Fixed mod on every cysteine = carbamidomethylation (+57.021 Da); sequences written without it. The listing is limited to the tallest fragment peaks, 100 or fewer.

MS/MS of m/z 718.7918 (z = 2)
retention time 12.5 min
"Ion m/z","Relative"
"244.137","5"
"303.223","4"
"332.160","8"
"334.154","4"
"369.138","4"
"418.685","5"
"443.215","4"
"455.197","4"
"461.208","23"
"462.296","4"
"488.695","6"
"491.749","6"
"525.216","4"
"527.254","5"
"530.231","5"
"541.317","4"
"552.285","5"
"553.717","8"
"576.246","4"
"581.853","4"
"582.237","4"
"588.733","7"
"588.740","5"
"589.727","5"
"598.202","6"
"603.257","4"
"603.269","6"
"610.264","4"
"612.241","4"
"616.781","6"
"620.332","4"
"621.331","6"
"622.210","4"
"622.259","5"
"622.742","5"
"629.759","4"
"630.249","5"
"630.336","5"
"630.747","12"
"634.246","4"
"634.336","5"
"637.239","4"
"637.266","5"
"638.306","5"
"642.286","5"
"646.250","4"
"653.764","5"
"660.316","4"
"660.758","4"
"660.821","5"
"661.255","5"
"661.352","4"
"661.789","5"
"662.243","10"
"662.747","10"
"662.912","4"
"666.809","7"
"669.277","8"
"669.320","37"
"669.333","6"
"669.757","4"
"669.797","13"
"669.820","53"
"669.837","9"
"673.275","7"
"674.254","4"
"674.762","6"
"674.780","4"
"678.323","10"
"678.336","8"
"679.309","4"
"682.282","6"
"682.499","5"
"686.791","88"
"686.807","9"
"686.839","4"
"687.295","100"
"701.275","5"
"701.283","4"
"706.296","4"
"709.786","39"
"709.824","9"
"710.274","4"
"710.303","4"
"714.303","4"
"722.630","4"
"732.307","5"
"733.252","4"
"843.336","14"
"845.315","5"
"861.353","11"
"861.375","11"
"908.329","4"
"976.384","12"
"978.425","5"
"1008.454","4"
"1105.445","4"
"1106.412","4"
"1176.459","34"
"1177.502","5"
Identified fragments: 603.269 = y4; 732.307 = y5; 861.353 = y6; 976.384 = y7; 488.695 = y7++; 1176.459 = y9; 588.733 = y9++; 662.243 = y10++; 332.160 = b3; 461.208 = b4; 714.303 = y5-H2O; 843.336 = y6-H2O; 630.249 = y10-CH4SO++; 669.797 = p-H3PO4++; 686.791 = p-CH4SO++; 709.786 = p-H2O++; 710.274 = p-NH3++; 662.747 = y10++ isotope; 687.295 = p-CH4SO++ isotope
Candidate: LM(ox)AEDEEGY(ph)RK (confidence 0.99)
Theoretical neutral mass: 1435.5691 Da | Mass error: -0.0 ppm | Explained intensity: 45% | Cleavages seen: 7 of 10 | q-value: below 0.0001 | Precursor neutral mass: 1435.569 Da

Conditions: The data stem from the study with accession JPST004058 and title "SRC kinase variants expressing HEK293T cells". Sample origin: Homo sapiens. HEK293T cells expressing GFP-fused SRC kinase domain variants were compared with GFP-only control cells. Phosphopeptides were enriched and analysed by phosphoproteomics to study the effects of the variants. The sample: strain: HEK293T; material: cell lysate; extract: TiO2 phosphopeptide enrichment. The protein sample was treated with trypsin for digestion.